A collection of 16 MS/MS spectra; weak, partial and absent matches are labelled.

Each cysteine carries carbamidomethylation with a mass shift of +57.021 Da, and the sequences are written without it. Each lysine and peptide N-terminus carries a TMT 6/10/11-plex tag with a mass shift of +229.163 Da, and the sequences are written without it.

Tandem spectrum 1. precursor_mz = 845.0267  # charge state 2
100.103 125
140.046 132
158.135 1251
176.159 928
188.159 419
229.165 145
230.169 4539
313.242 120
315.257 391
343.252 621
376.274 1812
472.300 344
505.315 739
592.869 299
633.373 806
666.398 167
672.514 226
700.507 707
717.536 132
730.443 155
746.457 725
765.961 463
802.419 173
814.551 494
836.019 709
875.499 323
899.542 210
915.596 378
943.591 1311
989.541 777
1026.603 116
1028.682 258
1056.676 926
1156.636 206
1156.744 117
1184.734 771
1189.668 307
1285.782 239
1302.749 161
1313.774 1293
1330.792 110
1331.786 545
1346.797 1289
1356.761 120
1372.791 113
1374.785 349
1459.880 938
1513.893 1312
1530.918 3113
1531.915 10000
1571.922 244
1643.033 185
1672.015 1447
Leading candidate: none found

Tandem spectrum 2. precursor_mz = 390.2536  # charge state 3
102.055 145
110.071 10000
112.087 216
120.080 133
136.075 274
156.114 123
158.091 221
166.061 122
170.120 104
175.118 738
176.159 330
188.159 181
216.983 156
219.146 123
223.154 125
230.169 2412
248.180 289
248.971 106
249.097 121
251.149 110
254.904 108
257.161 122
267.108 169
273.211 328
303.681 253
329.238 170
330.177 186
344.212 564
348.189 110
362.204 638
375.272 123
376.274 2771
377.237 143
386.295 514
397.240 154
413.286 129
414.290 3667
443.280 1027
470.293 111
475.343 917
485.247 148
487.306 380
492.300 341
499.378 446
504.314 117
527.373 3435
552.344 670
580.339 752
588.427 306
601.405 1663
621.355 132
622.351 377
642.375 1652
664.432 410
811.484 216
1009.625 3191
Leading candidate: no peptide assigned

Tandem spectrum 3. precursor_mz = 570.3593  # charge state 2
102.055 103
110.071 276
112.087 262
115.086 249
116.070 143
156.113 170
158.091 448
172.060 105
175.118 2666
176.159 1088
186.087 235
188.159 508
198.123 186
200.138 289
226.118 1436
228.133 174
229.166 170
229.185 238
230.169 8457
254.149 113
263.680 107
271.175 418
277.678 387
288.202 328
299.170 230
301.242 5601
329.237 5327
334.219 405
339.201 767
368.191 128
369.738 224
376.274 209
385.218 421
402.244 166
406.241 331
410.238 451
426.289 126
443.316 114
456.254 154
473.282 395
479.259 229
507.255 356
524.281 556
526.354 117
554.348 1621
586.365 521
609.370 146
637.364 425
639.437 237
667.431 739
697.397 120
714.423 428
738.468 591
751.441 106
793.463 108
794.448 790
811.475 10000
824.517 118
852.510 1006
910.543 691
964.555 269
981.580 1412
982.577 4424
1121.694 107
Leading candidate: unknown

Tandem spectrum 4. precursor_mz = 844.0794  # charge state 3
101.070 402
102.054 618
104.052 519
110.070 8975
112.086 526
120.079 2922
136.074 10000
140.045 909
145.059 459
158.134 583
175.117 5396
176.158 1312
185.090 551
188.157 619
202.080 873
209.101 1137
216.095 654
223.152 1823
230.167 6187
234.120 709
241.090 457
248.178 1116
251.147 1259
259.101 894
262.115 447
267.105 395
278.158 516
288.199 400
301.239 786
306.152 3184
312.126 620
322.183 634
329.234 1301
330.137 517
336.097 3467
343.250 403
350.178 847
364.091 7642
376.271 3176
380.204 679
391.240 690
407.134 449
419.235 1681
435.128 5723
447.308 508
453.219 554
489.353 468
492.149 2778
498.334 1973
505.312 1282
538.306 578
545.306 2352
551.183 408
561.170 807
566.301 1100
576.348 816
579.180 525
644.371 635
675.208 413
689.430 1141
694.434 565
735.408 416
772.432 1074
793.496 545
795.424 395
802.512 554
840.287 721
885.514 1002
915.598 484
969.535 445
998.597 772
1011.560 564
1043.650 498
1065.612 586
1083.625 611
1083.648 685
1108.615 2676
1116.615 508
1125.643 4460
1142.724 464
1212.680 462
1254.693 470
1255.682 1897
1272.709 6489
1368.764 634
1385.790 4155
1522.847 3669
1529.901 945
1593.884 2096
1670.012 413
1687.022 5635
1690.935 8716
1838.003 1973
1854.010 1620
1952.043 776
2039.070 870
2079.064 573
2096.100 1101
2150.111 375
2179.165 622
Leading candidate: no confident match

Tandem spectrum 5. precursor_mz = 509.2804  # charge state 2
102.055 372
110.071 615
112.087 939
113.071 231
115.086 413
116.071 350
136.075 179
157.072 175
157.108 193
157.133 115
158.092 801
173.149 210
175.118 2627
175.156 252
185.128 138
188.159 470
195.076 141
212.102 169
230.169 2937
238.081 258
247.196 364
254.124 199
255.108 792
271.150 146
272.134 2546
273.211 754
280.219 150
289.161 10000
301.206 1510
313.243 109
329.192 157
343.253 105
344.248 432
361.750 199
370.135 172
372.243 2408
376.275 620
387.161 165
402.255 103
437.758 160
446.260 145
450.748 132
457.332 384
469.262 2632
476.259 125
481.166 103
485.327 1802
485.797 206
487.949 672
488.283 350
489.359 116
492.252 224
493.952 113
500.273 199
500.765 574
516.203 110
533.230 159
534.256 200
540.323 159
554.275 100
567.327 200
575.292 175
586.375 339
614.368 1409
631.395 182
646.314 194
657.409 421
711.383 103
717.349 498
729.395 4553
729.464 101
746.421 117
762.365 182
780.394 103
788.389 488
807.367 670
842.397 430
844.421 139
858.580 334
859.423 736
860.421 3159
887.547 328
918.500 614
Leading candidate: AAIEDNR
Reliability: fairly confident
Marked peaks: 102.055 is imm(E), 112.087 is imm(R-NH3), 157.108 is y1-H2O, 157.133 is int AI-CO, 158.092 is y1-NH3, 175.118 is y1, 185.128 is int AI, 230.169 is intact tag, 271.150 is y2-H2O, 272.134 is y2-NH3, 273.211 is a1, 289.161 is y2, 301.206 is b1, 344.248 is a2, 372.243 is b2, 387.161 is y3-NH3, 457.332 is a3, 485.327 is b3, 500.273 is prec-H2O++, 500.765 is prec-NH3++, 516.203 is y4-NH3, 533.230 is y4, 586.375 is a4, 614.368 is b4, 646.314 is y5, 711.383 is b5-H2O, 717.349 is y6, 729.395 is b5

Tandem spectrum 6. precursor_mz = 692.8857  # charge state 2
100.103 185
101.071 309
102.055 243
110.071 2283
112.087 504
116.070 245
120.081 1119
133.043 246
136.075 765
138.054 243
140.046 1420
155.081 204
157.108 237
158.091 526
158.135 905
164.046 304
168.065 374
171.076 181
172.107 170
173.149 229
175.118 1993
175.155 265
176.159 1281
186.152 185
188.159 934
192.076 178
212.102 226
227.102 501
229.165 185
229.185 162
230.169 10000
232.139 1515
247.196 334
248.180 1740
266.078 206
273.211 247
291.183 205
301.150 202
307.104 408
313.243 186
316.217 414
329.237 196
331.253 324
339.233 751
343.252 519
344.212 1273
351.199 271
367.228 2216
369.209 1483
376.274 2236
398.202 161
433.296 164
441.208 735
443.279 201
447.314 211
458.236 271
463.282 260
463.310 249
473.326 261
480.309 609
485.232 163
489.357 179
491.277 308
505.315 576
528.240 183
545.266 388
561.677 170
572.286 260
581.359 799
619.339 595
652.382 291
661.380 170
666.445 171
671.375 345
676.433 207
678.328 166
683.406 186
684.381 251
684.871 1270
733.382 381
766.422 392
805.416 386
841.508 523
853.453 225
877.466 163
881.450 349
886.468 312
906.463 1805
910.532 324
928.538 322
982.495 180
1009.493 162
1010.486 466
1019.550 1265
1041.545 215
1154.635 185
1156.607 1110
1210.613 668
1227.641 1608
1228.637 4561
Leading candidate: NFQNFEK
Reliability: fairly confident
Marked peaks: 101.071 is imm(Q), 102.055 is imm(E), 120.081 is imm(F), 230.169 is intact tag, 316.217 is a1, 344.212 is b1, 376.274 is y1, 463.282 is a2, 491.277 is b2, 505.315 is y2, 619.339 is b3, 652.382 is y3, 684.381 is prec-NH3++, 733.382 is b4, 766.422 is y4, 877.466 is y5-NH3, 1009.493 is b6, 1041.545 is y6

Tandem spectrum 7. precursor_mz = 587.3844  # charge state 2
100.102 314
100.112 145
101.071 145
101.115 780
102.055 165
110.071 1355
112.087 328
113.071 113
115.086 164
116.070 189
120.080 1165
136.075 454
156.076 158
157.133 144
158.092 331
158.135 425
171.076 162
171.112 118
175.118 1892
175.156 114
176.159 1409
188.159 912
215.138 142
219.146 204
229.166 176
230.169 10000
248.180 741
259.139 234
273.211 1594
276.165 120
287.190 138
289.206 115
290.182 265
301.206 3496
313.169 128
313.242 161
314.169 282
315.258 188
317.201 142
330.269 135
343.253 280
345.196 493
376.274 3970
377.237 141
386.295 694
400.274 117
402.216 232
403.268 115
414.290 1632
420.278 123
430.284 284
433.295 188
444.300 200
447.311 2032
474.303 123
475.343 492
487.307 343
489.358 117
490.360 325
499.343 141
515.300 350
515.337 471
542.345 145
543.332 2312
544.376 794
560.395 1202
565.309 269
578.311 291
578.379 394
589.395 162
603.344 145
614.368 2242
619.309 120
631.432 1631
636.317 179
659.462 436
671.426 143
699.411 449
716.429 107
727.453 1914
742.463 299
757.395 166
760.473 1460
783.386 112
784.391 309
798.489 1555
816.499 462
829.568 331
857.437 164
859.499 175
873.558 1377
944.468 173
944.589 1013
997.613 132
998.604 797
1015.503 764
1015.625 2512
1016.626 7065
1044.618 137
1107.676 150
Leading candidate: AIEALAK
Reliability: fairly confident
Marked peaks: 102.055 is imm(E), 230.169 is intact tag, 273.211 is a1, 301.206 is b1, 314.169 is int IEA, 376.274 is y1, 386.295 is a2, 414.290 is b2, 430.284 is y2-NH3, 447.311 is y2, 515.337 is a3, 543.332 is b3, 560.395 is y3, 578.379 is prec-H2O++, 614.368 is b4, 631.432 is y4, 727.453 is b5, 742.463 is y5-H2O, 760.473 is y5, 798.489 is b6, 873.558 is y6

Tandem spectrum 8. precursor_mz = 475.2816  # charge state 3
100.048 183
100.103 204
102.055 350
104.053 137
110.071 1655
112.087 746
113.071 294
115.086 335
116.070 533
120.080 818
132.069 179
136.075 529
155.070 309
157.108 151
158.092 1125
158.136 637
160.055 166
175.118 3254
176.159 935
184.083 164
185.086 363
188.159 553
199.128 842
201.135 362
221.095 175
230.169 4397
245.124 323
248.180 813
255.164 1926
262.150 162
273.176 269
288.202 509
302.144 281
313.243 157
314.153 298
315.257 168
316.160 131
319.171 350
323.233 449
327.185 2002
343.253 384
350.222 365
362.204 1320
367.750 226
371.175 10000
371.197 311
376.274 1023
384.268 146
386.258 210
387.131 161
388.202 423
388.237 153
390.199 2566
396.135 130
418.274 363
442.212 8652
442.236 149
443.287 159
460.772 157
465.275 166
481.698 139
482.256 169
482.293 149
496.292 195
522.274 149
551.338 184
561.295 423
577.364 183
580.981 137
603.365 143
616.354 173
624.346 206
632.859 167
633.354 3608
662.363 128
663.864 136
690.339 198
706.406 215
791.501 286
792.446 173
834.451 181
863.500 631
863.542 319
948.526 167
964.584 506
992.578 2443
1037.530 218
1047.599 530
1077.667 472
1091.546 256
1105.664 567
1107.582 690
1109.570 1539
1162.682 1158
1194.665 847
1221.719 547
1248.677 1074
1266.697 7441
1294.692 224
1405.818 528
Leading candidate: FKEELGSR
Reliability: fairly confident
Marked peaks: 102.055 is imm(E), 112.087 is imm(R-NH3), 120.080 is imm(F), 157.108 is y1-H2O, 158.092 is y1-NH3, 175.118 is y1, 230.169 is intact tag, 245.124 is y2-NH3, 262.150 is y2, 302.144 is y3-NH3, 319.171 is y3, 367.750 is b2++, 561.295 is y5, 616.354 is b7-H2O++, 690.339 is y6, 863.542 is b3, 964.584 is a4, 992.578 is b4, 1047.599 is y7, 1077.667 is a5, 1105.664 is b5, 1162.682 is b6

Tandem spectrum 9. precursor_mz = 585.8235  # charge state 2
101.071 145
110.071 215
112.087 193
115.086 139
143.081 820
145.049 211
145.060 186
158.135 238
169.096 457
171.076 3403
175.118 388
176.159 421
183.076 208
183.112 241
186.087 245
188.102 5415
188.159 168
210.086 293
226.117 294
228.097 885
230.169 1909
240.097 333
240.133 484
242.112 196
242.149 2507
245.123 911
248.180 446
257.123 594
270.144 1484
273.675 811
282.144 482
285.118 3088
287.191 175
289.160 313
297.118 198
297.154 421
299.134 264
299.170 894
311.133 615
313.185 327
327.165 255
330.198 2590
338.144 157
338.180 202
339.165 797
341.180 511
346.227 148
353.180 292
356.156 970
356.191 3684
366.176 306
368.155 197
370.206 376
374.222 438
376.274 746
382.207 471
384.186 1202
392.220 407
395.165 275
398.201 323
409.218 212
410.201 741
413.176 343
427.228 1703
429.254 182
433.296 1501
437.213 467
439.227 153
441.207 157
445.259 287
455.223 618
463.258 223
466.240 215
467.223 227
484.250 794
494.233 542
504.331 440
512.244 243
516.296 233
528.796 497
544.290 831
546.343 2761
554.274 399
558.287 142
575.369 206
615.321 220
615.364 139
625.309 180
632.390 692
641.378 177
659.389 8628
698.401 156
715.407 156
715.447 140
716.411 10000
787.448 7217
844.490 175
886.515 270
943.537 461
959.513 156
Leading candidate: unassigned

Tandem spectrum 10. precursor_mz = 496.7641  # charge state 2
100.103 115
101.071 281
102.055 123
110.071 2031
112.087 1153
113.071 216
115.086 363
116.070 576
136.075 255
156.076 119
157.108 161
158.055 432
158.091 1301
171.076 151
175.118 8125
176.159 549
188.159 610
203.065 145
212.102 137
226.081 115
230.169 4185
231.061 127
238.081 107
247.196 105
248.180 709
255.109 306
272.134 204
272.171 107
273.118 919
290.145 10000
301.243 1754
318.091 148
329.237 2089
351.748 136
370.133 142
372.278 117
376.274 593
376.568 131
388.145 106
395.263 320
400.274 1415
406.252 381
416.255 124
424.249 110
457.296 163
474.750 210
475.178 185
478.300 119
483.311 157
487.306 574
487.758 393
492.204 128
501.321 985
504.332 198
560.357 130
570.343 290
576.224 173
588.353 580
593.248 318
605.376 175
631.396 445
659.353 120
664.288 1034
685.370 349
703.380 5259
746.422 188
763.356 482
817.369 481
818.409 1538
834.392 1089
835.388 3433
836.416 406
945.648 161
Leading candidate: VATSDDR
Reliability: fairly confident
Marked peaks: 112.087 is imm(R-NH3), 157.108 is y1-H2O, 158.091 is y1-NH3, 175.118 is y1, 203.065 is int SD, 230.169 is intact tag, 231.061 is int DD, 272.134 is y2-H2O, 273.118 is y2-NH3, 290.145 is y2, 301.243 is a1, 318.091 is int SDD, 329.237 is b1, 372.278 is a2, 388.145 is y3-NH3, 400.274 is b2, 475.178 is y4-NH3, 483.311 is b3-H2O, 487.758 is prec-H2O++, 492.204 is y4, 501.321 is b3, 560.357 is a4, 570.343 is b4-H2O, 576.224 is y5-NH3, 588.353 is b4, 593.248 is y5, 664.288 is y6, 685.370 is b5-H2O, 703.380 is b5, 818.409 is b6

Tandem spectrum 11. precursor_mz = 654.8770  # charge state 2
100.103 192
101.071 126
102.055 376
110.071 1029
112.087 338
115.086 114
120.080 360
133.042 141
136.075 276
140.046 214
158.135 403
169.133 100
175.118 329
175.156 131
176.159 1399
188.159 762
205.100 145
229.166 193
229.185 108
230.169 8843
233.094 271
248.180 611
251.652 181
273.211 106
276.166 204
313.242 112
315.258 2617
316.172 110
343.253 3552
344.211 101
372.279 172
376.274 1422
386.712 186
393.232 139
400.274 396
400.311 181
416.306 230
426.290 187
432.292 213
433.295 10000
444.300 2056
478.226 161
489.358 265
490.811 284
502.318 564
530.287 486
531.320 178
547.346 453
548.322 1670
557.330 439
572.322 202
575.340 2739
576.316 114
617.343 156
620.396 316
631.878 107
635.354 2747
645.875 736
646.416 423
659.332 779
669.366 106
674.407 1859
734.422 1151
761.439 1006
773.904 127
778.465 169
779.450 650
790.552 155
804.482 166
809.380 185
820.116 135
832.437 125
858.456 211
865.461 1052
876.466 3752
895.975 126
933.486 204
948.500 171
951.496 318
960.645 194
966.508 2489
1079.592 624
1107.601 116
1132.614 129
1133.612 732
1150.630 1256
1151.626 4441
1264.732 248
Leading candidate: unknown

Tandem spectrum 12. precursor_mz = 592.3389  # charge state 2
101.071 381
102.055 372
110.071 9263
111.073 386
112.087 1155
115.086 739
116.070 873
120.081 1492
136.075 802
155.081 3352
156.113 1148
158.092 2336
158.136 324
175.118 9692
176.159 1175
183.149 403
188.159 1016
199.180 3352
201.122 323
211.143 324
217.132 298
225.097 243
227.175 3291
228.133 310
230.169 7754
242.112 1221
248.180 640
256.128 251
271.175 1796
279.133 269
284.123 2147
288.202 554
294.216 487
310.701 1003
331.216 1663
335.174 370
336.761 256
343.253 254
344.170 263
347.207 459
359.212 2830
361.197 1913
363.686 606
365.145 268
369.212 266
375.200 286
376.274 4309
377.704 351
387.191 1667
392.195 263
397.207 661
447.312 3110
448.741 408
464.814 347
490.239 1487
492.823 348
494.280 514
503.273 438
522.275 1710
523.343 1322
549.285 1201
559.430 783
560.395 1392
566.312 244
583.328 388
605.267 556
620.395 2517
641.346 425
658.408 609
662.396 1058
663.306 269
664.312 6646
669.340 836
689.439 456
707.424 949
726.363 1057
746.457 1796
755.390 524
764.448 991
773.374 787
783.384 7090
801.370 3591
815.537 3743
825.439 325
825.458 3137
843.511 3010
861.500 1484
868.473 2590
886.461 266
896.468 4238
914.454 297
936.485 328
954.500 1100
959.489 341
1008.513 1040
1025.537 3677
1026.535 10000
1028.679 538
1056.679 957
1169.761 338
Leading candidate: EYFGGILR
Reliability: fairly confident
Marked peaks: 102.055 is imm(E), 112.087 is imm(R-NH3), 120.081 is imm(F), 136.075 is imm(Y), 158.092 is y1-NH3, 175.118 is y1, 228.133 is int GGI, 230.169 is intact tag, 271.175 is y2-NH3, 288.202 is y2, 331.216 is a1, 359.212 is b1, 375.200 is int FGGI, 494.280 is a2, 522.275 is b2, 583.328 is prec-H2O++, 641.346 is a3, 662.396 is y6, 669.340 is b3, 726.363 is b4, 755.390 is a5, 783.384 is b5, 825.458 is y7, 868.473 is a6, 896.468 is b6

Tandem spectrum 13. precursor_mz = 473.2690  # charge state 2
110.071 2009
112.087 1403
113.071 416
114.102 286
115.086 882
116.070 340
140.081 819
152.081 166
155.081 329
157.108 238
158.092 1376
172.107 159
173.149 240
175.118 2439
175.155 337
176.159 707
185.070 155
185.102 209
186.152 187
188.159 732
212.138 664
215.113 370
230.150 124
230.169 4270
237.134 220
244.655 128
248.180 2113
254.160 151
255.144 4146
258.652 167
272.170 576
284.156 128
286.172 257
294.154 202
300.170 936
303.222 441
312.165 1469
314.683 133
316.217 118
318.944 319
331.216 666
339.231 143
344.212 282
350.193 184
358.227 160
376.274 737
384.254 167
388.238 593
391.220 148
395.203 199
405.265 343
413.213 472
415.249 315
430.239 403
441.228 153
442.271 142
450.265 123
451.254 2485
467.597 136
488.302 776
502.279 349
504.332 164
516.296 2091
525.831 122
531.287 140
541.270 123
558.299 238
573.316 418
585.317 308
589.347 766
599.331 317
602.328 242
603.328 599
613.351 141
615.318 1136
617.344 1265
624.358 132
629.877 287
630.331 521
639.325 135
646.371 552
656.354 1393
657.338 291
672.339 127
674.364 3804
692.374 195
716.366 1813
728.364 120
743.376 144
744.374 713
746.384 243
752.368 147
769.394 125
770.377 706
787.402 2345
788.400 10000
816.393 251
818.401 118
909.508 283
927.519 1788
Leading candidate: NASTAPR
Reliability: leaning
Marked peaks: 112.087 is imm(R-NH3), 157.108 is y1-H2O, 158.092 is y1-NH3, 175.118 is y1, 230.169 is intact tag, 254.160 is y2-H2O, 255.144 is y2-NH3, 272.170 is y2, 316.217 is a1, 344.212 is b1, 415.249 is b2, 502.279 is b3, 531.287 is y5, 585.317 is b4-H2O, 602.328 is y6, 603.328 is b4, 646.371 is a5, 656.354 is b5-H2O, 657.338 is b5-NH3, 674.364 is b5

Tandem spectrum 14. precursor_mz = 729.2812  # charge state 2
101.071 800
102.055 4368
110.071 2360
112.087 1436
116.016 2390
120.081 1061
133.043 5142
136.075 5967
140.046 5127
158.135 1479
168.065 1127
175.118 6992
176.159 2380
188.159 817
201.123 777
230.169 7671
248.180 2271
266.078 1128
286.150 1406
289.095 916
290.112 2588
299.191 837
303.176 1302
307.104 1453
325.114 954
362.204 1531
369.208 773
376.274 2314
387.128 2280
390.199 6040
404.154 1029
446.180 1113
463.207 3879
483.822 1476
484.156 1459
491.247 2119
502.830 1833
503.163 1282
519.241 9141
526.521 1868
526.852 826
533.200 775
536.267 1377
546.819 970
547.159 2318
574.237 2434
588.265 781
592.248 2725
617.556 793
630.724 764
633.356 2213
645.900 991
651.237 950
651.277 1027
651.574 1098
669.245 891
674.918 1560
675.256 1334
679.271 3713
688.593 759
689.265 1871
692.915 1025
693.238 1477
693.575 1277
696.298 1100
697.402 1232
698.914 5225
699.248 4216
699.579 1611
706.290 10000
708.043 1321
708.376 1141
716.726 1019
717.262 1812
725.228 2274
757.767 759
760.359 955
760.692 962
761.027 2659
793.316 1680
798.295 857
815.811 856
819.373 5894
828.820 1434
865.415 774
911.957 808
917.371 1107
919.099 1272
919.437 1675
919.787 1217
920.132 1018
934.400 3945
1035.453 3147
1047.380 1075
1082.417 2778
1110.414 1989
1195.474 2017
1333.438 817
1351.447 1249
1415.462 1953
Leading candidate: unidentified

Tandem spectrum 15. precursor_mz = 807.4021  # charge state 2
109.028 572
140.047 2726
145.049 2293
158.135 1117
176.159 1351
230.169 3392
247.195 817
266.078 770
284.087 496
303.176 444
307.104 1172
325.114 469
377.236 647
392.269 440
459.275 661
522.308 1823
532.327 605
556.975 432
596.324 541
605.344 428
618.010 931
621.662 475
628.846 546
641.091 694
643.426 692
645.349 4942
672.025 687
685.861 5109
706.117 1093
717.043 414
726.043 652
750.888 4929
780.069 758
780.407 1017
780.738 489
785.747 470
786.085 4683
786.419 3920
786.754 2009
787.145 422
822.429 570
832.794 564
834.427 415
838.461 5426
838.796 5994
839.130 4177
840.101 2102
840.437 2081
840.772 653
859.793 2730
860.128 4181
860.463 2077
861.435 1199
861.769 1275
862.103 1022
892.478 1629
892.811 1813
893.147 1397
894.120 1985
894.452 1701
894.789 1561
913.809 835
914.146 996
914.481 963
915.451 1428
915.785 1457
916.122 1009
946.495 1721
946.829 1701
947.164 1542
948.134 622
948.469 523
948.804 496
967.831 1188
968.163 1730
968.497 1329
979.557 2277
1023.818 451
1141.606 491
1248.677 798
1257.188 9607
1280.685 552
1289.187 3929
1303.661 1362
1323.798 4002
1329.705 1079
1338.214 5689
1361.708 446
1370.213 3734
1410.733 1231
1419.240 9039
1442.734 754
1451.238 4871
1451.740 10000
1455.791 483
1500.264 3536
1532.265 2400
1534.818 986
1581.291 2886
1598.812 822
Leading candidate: unknown

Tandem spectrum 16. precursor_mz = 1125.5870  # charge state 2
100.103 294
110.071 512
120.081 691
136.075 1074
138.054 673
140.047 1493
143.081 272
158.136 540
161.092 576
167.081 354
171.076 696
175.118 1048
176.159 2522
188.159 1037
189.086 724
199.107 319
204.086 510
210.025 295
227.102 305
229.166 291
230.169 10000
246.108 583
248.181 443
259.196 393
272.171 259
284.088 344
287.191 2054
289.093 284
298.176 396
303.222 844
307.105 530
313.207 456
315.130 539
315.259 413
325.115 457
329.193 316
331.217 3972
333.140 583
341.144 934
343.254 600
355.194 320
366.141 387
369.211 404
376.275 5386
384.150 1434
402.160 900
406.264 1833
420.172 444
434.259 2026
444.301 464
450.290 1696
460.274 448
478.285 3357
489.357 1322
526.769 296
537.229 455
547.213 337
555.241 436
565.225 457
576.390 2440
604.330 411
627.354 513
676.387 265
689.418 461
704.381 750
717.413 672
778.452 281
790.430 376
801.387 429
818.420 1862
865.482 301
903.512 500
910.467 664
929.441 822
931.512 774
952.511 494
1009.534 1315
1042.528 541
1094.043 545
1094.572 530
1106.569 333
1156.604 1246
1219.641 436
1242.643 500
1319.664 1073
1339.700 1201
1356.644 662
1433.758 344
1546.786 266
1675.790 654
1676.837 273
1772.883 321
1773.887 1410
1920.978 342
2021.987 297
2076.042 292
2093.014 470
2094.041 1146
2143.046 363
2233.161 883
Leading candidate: TFPENIYFGSSSDSLK
Reliability: confident
Marked peaks: 120.081 is imm(F), 136.075 is imm(Y), 230.169 is intact tag, 303.222 is a1, 331.217 is b1, 341.144 is int PEN, 376.275 is y1, 450.290 is a2, 460.274 is b2-H2O, 478.285 is b2, 489.357 is y2, 576.390 is y3, 676.387 is a4, 704.381 is b4, 778.452 is y5, 790.430 is a5, 801.387 is b5-NH3, 818.420 is b5, 865.482 is y6, 903.512 is a6, 931.512 is b6, 952.511 is y7, 1009.534 is y8, 1094.572 is b7, 1156.604 is y9, 1319.664 is y10, 1546.786 is y12, 1772.883 is y14

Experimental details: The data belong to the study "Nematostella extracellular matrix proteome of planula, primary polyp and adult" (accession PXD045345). Organism of origin: Nematostella vectensis. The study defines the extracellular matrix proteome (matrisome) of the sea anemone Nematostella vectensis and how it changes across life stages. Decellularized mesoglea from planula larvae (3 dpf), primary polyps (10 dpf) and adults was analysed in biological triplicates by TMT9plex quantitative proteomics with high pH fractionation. Protease used: trypsin. Instrument: Q Exactive.